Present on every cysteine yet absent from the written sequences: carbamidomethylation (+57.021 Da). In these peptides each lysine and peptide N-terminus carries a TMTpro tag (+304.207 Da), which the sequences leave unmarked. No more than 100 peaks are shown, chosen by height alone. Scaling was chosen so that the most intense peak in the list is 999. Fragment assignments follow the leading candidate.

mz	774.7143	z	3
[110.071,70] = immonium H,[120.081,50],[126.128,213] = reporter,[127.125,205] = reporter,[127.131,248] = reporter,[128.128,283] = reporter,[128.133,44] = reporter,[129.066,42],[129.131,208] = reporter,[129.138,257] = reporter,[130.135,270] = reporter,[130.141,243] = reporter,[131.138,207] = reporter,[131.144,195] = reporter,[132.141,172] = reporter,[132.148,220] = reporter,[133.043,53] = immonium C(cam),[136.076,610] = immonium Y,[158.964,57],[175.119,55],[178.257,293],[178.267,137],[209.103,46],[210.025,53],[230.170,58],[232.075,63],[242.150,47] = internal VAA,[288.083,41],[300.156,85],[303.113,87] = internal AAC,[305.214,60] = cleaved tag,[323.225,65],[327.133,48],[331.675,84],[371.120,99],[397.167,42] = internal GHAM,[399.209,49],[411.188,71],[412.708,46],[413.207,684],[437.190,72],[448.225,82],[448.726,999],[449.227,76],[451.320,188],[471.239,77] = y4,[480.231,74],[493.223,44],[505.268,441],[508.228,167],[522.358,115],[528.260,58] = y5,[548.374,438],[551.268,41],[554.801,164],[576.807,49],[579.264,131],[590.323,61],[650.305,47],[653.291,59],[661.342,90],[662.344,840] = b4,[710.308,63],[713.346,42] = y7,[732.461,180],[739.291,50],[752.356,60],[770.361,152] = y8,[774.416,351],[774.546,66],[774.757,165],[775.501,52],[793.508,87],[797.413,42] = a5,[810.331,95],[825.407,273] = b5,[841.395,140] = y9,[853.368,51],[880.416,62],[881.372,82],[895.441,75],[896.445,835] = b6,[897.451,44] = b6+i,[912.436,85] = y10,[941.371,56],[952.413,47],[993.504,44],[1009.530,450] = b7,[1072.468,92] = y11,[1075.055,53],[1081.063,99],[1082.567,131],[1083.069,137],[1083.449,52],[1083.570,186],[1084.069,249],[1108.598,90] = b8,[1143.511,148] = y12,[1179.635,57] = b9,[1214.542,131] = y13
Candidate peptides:
  DGGQYALVAACAAGGQGHAMI (confidence 99%)
Chemical formula: C92[13C]7H157N27[15N]2O31S2 | Explained intensity: 48% | Cleavages seen: 13 of 20 | From protein: Trifunctional enzyme subunit beta, mitochondrial (Hadhb, Q99JY0) | Organism: Mus musculus | Cleavage: one end was not made by the enzyme | Residues whose order the peaks leave open: D1-Q4, G15-Q16, H18-I21

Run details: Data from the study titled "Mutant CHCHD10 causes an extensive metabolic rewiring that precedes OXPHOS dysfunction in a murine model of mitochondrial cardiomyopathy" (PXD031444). This sample is of Mus musculus origin. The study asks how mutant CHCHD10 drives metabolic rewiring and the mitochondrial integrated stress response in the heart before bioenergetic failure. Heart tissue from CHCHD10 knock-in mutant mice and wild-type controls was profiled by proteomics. Experimental condition: material: heart. enzyme=trypsin. Measured on Orbitrap Fusion Lumos (HCD).